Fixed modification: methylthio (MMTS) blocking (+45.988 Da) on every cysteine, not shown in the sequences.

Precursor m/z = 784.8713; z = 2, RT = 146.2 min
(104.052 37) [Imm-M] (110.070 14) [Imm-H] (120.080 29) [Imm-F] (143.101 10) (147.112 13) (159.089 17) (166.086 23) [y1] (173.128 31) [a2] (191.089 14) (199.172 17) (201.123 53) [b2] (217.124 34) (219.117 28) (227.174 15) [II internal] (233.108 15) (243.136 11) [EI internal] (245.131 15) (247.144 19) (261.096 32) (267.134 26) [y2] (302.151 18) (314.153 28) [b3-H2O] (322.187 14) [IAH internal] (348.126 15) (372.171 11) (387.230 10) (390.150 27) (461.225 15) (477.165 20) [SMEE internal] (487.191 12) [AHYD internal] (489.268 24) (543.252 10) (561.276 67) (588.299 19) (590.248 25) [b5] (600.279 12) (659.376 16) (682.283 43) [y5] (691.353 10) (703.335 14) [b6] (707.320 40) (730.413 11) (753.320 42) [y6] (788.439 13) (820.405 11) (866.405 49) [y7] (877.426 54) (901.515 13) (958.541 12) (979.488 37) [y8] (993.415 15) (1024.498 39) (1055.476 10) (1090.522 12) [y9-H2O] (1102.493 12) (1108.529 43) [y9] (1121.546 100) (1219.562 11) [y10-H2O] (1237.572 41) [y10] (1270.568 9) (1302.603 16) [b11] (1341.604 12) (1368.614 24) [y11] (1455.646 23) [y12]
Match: LSMEEIIAHYDTF 0.99
Modifications: none
Elemental formula: C71H105N15O23S
Mass error: +3.3 ppm
Intensity explained: 46%
Bonds covered: 10 of 12
From protein: Reticulocalbin-3 (HPBE_LOCUS7240, A0A183FJM4)
Position in protein: 239-251
Residues the ladder does not order: H9-D11

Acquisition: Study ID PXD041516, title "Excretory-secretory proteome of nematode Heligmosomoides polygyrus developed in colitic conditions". The sample was obtained from Heligmosomoides polygyrus bakeri. Recorded for this sample: material: excretory-secretory products; time: L4 stage (6 days post infection). Protease for the digest: trypsin. Mass spectrometer used: LTQ Orbitrap Elite.